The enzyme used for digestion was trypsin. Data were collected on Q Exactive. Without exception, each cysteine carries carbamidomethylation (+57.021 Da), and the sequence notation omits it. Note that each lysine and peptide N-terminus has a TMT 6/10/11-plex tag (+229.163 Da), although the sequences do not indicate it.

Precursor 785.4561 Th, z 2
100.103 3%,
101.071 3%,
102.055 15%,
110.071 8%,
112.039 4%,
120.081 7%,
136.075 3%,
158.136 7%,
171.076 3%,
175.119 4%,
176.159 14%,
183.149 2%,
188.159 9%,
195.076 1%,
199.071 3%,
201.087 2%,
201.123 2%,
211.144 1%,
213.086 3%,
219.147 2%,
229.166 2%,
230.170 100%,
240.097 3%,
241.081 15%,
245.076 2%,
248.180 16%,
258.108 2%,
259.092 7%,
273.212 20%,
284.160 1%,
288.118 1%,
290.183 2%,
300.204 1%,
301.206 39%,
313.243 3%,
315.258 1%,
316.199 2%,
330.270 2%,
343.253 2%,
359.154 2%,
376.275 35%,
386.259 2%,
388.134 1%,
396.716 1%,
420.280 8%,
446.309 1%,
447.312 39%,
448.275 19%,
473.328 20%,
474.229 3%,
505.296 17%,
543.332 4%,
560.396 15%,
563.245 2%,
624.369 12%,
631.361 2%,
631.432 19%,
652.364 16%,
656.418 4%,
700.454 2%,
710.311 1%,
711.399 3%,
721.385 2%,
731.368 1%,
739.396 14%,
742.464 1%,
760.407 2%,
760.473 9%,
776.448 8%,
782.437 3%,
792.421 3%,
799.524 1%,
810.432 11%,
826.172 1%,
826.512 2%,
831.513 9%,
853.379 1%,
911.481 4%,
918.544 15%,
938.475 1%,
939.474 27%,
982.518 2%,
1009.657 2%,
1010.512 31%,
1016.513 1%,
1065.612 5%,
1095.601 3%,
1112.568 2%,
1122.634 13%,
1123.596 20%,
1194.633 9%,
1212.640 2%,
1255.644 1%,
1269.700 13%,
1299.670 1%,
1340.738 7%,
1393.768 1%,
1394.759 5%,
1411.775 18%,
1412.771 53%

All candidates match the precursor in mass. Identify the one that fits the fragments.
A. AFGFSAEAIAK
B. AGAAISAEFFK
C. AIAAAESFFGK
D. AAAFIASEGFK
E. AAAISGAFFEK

Option: A; peptide: AFGFSAEAIAK. Compare the matched b and y ions: 20 for A, 4 for B, 4 for C, 4 for D and 5 for E.

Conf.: 99%
Annotation:
y1	376.275
y2	447.312
y3	560.396
y4	631.432
y5	760.473
y6	831.513
y7	918.544
y8	1065.612
y9	1122.634
y10	1269.700
b1	301.206
b2	448.275
b3	505.296
b4	652.364
b5	739.396
b6	810.432
b7	939.474
b8	1010.512
b9	1123.596
b10	1194.633
y5-H2O	742.464
b5-H2O	721.385
b6-H2O	792.421
a1	273.212
a2	420.280
a4	624.369
a5	711.399
a6	782.437
a7	911.481
a8	982.518
a9	1095.601
prec-H2O++	776.448
internal AE	201.087
internal SAE	288.118
internal SAEA	359.154
immonium E	102.055
immonium F	120.081
cleaved tag	230.170